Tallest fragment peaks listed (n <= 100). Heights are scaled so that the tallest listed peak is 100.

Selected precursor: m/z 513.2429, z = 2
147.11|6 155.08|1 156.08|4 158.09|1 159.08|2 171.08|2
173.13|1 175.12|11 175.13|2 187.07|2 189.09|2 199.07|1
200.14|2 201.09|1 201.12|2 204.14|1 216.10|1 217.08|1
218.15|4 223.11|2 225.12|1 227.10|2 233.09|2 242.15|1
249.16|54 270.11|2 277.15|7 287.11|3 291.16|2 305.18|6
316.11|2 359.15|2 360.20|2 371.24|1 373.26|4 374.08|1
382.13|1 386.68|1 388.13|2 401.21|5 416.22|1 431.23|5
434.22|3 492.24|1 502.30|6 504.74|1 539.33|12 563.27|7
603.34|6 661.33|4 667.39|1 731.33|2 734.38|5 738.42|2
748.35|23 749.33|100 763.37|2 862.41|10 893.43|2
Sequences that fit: {"YIGEEESAK": "99%"}
Mods: none; Calculated monoisotopic mass: 1024.4713 Da; Intensity explained: 62%; Cleavages seen: 7 of 8; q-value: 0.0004; Source protein: Calmodulin-regulated spectrin-associated protein 1 (CAMSAP1, Q5T5Y3); Taxon: Homo sapiens; Stretches of unproven order: G3-E4
Ions assigned:
147.11	y1
218.15	y2
305.18	y3
434.22	y4
563.27	y5
749.33	y7
862.41	y8
277.15	b2
200.14	y2-18
201.12	y2-17
416.22	y4-18
731.33	y7-18
249.16	a2
159.08	SA internal
187.07	GE internal
189.09	ES-28 internal
199.07	ES-18 internal
217.08	ES internal
316.11	GEE internal

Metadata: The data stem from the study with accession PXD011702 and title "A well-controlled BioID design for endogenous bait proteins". The sample was obtained from Homo sapiens. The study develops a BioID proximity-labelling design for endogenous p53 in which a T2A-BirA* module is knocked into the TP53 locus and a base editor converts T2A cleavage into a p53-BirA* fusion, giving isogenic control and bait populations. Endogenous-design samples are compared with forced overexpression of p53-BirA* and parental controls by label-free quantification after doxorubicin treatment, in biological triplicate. The sample: strain: HCT116; material: cells; treatment: doxorubicin and biotin; dose: doxorubicin 1 µM; biotin 50 µM; time: 24 h; medium: McCoy's 5A with dialyzed FBS; extract: streptavidin enrichment of biotinylated proteins. Digestion enzyme: trypsin. Instrument used: Q Exactive. Fragment m/z values are singly charged equivalents where a charge could be assigned, and as recorded otherwise.